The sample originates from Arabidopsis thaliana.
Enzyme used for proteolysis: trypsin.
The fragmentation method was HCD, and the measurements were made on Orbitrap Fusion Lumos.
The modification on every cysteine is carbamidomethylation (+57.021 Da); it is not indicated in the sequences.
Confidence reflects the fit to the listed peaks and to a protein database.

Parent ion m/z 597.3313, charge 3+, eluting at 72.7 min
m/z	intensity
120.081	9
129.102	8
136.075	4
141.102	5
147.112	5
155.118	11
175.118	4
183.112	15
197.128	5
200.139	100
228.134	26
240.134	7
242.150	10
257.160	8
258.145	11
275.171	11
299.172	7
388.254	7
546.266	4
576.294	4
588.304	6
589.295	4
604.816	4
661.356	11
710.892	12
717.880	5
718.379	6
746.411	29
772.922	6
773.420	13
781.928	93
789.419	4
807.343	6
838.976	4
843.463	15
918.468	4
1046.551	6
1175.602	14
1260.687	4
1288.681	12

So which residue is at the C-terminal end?
Lysine, i.e. K.

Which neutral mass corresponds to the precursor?
1788.972 Da, obtained as 3 × (m/z − 1.00728).

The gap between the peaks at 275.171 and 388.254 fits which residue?
A residue mass of 113.084, that of leucine or isoleucine (L/I), matches the observed gap of 113.083.

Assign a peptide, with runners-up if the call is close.
NIAAVIYRDEKEIQK
Estimated confidence: 0.99

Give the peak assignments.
{"y(1)-H2O": 129.102, "Y immonium": 136.075, "y(1)": 147.112, "a(2)": 200.139, "b(2)": 228.134, "int. IQ": 242.150, "y(2)-H2O": 257.160, "y(2)-NH3": 258.145, "y(2)": 275.171, "b(3)": 299.172, "y(3)": 388.254, "y(9)^2": 604.816, "y(10)^2": 661.356, "y(11)^2": 710.892, "y(12)^2": 746.411, "y(13)-H2O^2": 772.922, "y(13)-NH3^2": 773.420, "y(13)^2": 781.928}

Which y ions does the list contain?
y1, y2, y3, y9, y10, y11, y12 and y13.

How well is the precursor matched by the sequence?
Against the calculated m/z of 597.3317, the error is -0.7 ppm.